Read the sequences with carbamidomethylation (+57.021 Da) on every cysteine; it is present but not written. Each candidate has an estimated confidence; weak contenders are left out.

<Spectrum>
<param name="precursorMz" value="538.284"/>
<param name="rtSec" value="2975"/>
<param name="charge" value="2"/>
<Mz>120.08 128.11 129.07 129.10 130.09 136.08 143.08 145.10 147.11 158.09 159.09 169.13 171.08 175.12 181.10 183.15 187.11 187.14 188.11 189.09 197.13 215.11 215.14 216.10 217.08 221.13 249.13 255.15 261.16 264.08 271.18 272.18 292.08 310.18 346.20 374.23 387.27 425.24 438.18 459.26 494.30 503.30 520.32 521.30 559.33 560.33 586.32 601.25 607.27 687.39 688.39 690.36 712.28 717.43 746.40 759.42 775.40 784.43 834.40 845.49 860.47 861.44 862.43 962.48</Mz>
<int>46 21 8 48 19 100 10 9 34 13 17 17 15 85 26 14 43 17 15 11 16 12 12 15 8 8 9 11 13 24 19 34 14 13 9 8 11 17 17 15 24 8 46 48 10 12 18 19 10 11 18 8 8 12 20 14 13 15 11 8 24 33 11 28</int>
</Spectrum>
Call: ITDCAQLVR
Confidence: firm
Molecular formula: C44H78N14O15S; Explained intensity: 16%; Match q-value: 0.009; From protein: Peroxidase (A0A8R2GCZ5); Residues: 1289-1297; Species: Bombyx mori; Precursor neutral mass: 1074.553 Da
What each peak is: [(158.09, "y1-NH3"), (175.12, "y1"), (187.14, "a2"), (197.13, "b2-H2O"), (215.14, "b2"), (387.27, "y3"), (746.40, "y6"), (962.48, "y8")]

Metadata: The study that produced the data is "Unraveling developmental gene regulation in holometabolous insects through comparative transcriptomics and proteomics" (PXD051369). The sample comes from Bombyx mori. Recorded for this sample: material: whole animal; time: egg, freshly laid (white); stage: egg. The peptides result from digestion with trypsin. The spectra come from Orbitrap Exploris 480, and fragmentation was by HCD.